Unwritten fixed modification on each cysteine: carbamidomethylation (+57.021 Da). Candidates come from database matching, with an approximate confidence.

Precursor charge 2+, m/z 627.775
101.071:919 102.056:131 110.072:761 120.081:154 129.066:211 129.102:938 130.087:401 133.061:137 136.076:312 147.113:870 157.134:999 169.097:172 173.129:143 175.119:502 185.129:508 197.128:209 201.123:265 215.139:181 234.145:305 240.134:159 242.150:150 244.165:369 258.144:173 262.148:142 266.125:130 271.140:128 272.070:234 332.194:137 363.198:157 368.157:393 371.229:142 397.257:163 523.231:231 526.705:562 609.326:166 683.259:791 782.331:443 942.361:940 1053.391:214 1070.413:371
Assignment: ALQCVCCTSR
Probability: 99%
Monoisotopic mass: 1253.5315 Da
Matched intensity: 48%
Cleavages seen: 8 of 9
From protein: Secreted protein (perm-2, O44145)
Position in protein: 192-201
Measured neutral mass: 1253.535 Da
Order not fixed by the main ion series: A1-L2
Fragment annotation: a2 = 157.13, y7 = 942.36, imm. Q = 101.07, y5 = 683.26, y8-H2O++ = 526.71, b2 = 185.13, y1 = 175.12, y6 = 782.33, y8 = 1070.41, y4 = 523.23, y8-NH3 = 1053.39, y3 = 363.20, int LQ = 242.15, y2 = 262.15

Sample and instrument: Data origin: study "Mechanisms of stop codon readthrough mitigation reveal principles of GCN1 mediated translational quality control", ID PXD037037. Organisms in this study: Caenorhabditis elegans and Homo sapiens. The study examines how metazoan cells clear proteins made by stop codon readthrough into the 3′UTR, involving the BAG6 chaperone complex and the ribosome collision sensor GCN1. Proteomics covers affinity pull-downs (GFP-Trap interactome and mRNA pull-down of a YFP reporter) from C. elegans and samples from human HEK293 cells. The enzyme used for digestion was trypsin. Acquisition: HCD on Q Exactive HF.